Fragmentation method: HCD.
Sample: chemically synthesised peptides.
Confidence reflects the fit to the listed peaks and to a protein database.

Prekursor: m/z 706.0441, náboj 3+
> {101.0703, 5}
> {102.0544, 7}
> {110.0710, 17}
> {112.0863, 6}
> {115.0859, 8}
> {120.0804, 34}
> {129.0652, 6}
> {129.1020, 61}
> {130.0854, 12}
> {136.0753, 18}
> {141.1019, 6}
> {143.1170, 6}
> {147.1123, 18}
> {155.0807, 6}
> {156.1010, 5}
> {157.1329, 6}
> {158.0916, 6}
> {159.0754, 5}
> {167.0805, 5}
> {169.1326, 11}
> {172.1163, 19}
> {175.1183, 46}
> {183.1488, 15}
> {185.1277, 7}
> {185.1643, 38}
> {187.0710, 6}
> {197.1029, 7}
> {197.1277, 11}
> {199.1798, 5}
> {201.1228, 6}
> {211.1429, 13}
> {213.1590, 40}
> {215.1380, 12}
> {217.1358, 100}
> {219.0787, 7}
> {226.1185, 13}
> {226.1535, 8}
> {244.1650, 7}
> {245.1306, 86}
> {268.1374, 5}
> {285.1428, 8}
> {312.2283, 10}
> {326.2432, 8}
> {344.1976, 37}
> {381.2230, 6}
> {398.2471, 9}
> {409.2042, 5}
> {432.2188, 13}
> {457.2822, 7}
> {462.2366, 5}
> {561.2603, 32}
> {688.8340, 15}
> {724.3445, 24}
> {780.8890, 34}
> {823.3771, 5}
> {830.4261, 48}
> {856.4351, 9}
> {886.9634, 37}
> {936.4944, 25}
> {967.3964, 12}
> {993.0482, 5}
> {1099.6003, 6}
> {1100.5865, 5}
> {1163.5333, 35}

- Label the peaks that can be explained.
  m/z 175.1183: y1
m/z 432.2188: y3
m/z 561.2603: y4
m/z 967.3964: y7
m/z 1163.5333: y9
m/z 688.8340: y11 2+
m/z 724.3445: y12 2+
m/z 780.8890: y13 2+
m/z 830.4261: y14 2+
m/z 886.9634: y15 2+
m/z 936.4944: y16 2+
m/z 993.0482: y17 2+
m/z 245.1306: b2
m/z 344.1976: b3
m/z 457.2822: b4
m/z 158.0916: y1-NH3
m/z 217.1358: a2
m/z 129.0652: int AG
m/z 157.1329: int LA-CO
m/z 169.1326: int PV-CO
m/z 185.1277: int LA
m/z 185.1643: int LV-CO
m/z 197.1277: int PV
m/z 213.1590: int LV
m/z 312.2283: int VIV
m/z 326.2432: int LVI
m/z 398.2471: int LAGR
m/z 101.0703: immonium Q
m/z 102.0544: immonium E
m/z 112.0863: immonium R-NH3
m/z 136.0753: immonium Y

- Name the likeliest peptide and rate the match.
  #1 MLVIVLAGRPVYQDEQER (confidence 99%)

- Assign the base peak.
  The peak at m/z 217.1358 comes from a2, that is, the first 2 residues (ML), charge 1+, minus CO.

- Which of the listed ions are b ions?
  b2, b3 and b4.

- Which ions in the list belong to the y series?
  y1, y3, y4, y7, y9, y11, y12, y13, y14, y15, y16 and y17.

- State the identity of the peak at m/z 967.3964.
  That's y7 at m/z 967.3964, in other words the last 7 residues (YQDEQER), charge 1+.